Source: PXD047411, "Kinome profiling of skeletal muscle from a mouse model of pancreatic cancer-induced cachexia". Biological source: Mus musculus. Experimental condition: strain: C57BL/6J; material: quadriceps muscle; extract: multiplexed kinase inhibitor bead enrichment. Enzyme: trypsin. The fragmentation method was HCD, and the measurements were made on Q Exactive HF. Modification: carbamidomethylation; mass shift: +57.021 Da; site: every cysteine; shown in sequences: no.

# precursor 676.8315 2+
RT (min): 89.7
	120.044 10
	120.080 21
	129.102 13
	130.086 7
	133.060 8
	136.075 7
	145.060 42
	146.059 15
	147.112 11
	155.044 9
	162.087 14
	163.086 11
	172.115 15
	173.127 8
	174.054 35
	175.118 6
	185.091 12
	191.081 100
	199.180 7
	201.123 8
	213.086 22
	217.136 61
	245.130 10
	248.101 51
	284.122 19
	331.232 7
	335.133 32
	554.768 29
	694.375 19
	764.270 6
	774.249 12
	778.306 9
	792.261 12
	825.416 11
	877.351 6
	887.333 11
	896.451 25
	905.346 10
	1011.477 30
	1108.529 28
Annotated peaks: 147.112 (y1), 331.232 (y3), 694.375 (y6), 825.416 (y7), 896.451 (y8), 1011.477 (y9), 1108.529 (y10), 554.768 (y10++), 245.130 (b2), 129.102 (y1-H2O), 130.086 (y1-NH3), 201.123 (y2-NH3), 217.136 (a2), 284.122 (int. PDA), 120.080 (imm F)
First choice: MLPDAMSFELAK (99%)
Molecular formula: C60H97N13O18S2
Error: -2.3 ppm
Intensity explained: 39%
Backbone bonds with an ion: 7 of 11
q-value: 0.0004
Neutral mass: 1351.648 Da
Peptide ends: one end was not made by the enzyme